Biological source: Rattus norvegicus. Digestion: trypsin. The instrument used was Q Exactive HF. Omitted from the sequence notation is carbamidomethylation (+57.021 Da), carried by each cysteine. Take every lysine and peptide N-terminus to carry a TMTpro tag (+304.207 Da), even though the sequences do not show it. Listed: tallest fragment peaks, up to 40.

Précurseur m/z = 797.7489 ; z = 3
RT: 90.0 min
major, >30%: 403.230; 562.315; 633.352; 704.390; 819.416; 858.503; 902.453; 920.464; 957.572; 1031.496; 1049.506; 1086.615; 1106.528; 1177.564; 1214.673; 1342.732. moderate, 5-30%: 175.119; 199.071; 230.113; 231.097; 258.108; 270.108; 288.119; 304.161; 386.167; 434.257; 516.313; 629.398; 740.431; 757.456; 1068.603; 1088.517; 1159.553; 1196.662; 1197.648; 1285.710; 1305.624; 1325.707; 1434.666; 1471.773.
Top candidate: EQAADTEGAQEVTQLLVER
Certainty: 99%
Lower-ranked matches: none
Modifications: only the fixed ones | Theoretical neutral mass: 2390.2250 Da | Intensity explained: 99% | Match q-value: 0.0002 | From protein: AP-3 complex subunit delta-1 (Ap3d1, F7F0K5) | Location: 538-556 | Neutral mass: 2390.225 Da | Residues the ladder does not order: none
Assignments: y1 175.119, internal TQ 230.113, internal TE 231.097, internal QE 258.108, internal ADT-H2O 270.108, internal ADT 288.119, y2 304.161, internal QAAD 386.167, y3 403.230, b1 434.257, y4 516.313, b2 562.315, y5 629.398, b3 633.352, b4 704.390, y6-NH3 740.431, y6 757.456, b5 819.416, y7 858.503, b6-H2O 902.453, b6 920.464, y8 957.572, b7-H2O 1031.496, b7 1049.506, y9-H2O 1068.603, y9 1086.615, b8-H2O 1088.517, b8 1106.528, b9-H2O 1159.553, b9 1177.564, y10-H2O 1196.662, y10-NH3 1197.648, y10 1214.673, y11 1285.710, b10 1305.624, y12-NH3 1325.707, y12 1342.732, b11 1434.666, y13 1471.773